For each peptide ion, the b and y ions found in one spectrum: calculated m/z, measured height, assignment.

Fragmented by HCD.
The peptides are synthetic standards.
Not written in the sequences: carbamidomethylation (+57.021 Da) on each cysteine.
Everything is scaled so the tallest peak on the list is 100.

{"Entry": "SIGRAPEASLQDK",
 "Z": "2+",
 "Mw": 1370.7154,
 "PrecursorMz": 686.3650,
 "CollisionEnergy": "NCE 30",
 "peaks": [[147.113,59,"y(1)"],[201.123,19,"b(2)"],[262.140,100,"y(2)"],[356.193,3,"b(7)++"],[390.198,35,"y(3)"],[414.246,21,"b(4)"],[435.227,13,"b(9)++"],[485.283,20,"b(5)"],[491.769,5,"b(10)++"],[503.282,18,"y(4)"],[555.799,4,"b(11)++"],[586.307,26,"y(11)++"],[590.314,25,"y(5)"],[613.312,15,"b(12)++"],[661.352,26,"y(6)"],[711.378,42,"b(7)"],[782.416,41,"b(8)"],[869.448,63,"b(9)"],[887.447,29,"y(8)"],[958.484,24,"y(9)"],[982.532,94,"b(10)"],[1110.590,86,"b(11)"],[1171.607,16,"y(11)"],[1225.617,77,"b(12)"]]}

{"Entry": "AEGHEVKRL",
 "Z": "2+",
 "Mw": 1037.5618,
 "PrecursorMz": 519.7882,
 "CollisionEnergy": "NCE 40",
 "peaks": [[132.102,74,"y(1)"],[201.087,20,"b(2)"],[288.203,15,"y(2)"],[391.238,23,"y(6)++"],[395.167,12,"b(4)"],[416.298,16,"y(3)"],[419.748,35,"y(7)++"],[484.270,17,"y(8)++"],[515.366,49,"y(4)"],[524.210,14,"b(5)"],[644.409,100,"y(5)"],[781.468,16,"y(6)"],[838.489,48,"y(7)"]]}

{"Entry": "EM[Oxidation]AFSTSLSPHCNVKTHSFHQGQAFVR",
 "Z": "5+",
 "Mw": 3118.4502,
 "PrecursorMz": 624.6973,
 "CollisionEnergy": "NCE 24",
 "peaks": [[175.119,3,"y(1)"],[277.085,7,"b(2)"],[348.122,5,"b(3)"],[403.219,2,"y(7)++"],[421.256,2,"y(3)"],[472.237,5,"y(12)+++"],[588.799,10,"y(10)++"],[657.329,100,"y(11)++"],[677.373,7,"y(6)"],[685.003,6,"y(17)+++"],[707.852,9,"y(12)++"],[717.354,40,"y(18)+++"],[746.364,24,"y(19)+++"],[784.059,13,"y(20)+++"],[813.070,17,"y(21)+++"],[846.752,6,"y(22)+++"],[875.763,16,"y(23)+++"]]}

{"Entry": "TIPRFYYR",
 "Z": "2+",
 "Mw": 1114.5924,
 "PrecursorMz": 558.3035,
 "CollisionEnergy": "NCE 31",
 "peaks": [[175.119,60,"y(1)"],[215.139,26,"b(2)"],[338.182,4,"y(2)"],[451.238,100,"y(6)++"],[468.293,6,"b(4)"],[471.248,1,"b(7)++"],[501.246,7,"y(3)"],[507.780,9,"y(7)++"],[615.361,2,"b(5)"],[648.314,26,"y(4)"],[778.425,11,"b(6)"],[901.468,21,"y(6)"],[941.488,32,"b(7)"]]}

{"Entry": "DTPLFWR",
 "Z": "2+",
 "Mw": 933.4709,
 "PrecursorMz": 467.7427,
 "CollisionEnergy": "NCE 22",
 "peaks": [[175.119,1,"y(1)"],[217.082,10,"b(2)"],[314.135,1,"b(3)"],[359.705,100,"y(5)++"],[361.198,3,"y(2)"],[410.229,1,"y(6)++"],[427.219,1,"b(4)"],[508.267,11,"y(3)"],[574.287,1,"b(5)"],[621.351,4,"y(4)"],[718.404,30,"y(5)"],[760.366,1,"b(6)"]]}

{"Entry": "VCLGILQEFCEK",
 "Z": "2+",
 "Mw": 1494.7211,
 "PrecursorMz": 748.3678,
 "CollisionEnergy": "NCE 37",
 "peaks": [[147.113,32,"y(1)"],[260.106,100,"b(2)"],[276.155,11,"y(2)"],[373.190,9,"b(3)"],[430.212,13,"b(4)"],[436.186,56,"y(3)"],[583.254,50,"y(4)"],[712.297,32,"y(5)"],[840.356,21,"y(6)"],[913.481,17,"b(8)"],[953.440,41,"y(7)"],[1060.550,14,"b(9)"],[1066.524,5,"y(8)"],[1123.545,31,"y(9)"],[1236.629,17,"y(10)"]]}

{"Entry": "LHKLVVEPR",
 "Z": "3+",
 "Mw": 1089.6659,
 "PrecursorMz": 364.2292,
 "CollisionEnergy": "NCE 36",
 "peaks": [[136.589,2,"y(2)++"],[175.119,27,"y(1)"],[251.150,24,"b(2)"],[272.172,100,"y(2)"],[296.202,1,"b(5)++"],[379.245,11,"b(3)"],[401.214,9,"y(3)"],[420.769,1,"y(7)++"],[489.298,1,"y(8)++"],[492.329,8,"b(4)"],[500.283,20,"y(4)"],[591.398,2,"b(5)"],[599.351,8,"y(5)"],[712.435,14,"y(6)"],[840.530,5,"y(7)"]]}

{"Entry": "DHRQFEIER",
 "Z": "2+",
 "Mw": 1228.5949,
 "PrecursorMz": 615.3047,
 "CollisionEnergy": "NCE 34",
 "peaks": [[175.119,25,"y(1)"],[253.093,4,"b(2)"],[269.130,1,"b(4)++"],[304.162,1,"y(2)"],[407.186,2,"b(6)++"],[409.194,1,"b(3)"],[417.246,3,"y(3)"],[463.728,1,"b(7)++"],[489.262,2,"y(7)++"],[528.249,1,"b(8)++"],[546.288,1,"y(4)"],[557.791,100,"y(8)++"],[693.357,1,"y(5)"],[813.364,2,"b(6)"],[821.415,4,"y(6)"],[926.448,1,"b(7)"],[1055.490,1,"b(8)"]]}

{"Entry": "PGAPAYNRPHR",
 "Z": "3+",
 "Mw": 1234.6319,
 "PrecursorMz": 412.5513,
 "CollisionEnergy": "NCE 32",
 "peaks": [[155.081,29,"b(2)"],[175.119,27,"y(1)"],[226.119,12,"b(3)"],[323.171,1,"b(4)"],[340.191,1,"y(5)++"],[394.208,1,"b(5)"],[409.231,11,"y(3)"],[421.723,3,"y(6)++"],[457.241,8,"y(7)++"],[462.738,1,"b(9)++"],[505.768,59,"y(8)++"],[531.267,1,"b(10)++"],[541.286,19,"y(9)++"],[565.332,1,"y(4)"],[569.797,100,"y(10)++"],[679.375,1,"y(5)"],[827.416,1,"b(8)"],[842.438,1,"y(6)"],[913.475,1,"y(7)"],[1010.528,1,"y(8)"]]}

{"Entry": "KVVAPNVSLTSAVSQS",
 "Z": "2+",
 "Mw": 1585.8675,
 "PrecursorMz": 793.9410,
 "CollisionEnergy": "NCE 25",
 "peaks": [[228.171,6,"b(2)"],[234.108,45,"y(2)"],[321.140,86,"y(3)"],[327.239,29,"b(3)"],[398.276,50,"b(4)"],[420.209,17,"y(4)"],[454.782,5,"b(9)++"],[491.246,6,"y(5)"],[505.306,9,"b(10)++"],[548.822,9,"b(11)++"],[578.278,11,"y(6)"],[584.340,31,"b(12)++"],[633.874,45,"b(13)++"],[677.390,30,"b(14)++"],[679.326,12,"y(7)"],[708.440,36,"b(7)"],[741.420,19,"b(15)++"],[792.410,5,"y(8)"],[795.472,12,"b(8)"],[908.556,26,"b(9)"],[1009.604,25,"b(10)"],[1096.636,16,"b(11)"],[1167.673,69,"b(12)"],[1189.606,20,"y(12)"],[1260.643,9,"y(13)"],[1266.742,100,"b(13)"],[1353.774,26,"b(14)"]]}

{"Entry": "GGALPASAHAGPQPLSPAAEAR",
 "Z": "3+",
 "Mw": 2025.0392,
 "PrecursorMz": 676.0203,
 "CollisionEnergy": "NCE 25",
 "peaks": [[175.119,1,"y(1)"],[186.087,11,"b(3)"],[246.156,1,"y(2)"],[299.171,7,"b(4)"],[307.666,2,"y(6)++"],[351.182,1,"y(7)++"],[456.251,2,"y(9)++"],[517.273,1,"y(5)"],[558.283,2,"b(13)++"],[568.807,1,"y(11)++"],[606.810,1,"b(14)++"],[614.326,9,"y(6)"],[701.358,7,"y(7)"],[701.365,7,"y(14)++"],[736.884,2,"y(15)++"],[780.400,3,"y(16)++"],[814.442,1,"y(8)"],[815.918,3,"y(17)++"],[864.445,100,"y(18)++"],[911.495,7,"y(9)"],[920.987,1,"y(19)++"],[1115.559,2,"b(13)"],[1136.606,1,"y(11)"],[1193.627,2,"y(12)"],[1264.664,1,"y(13)"],[1412.728,1,"b(16)"]]}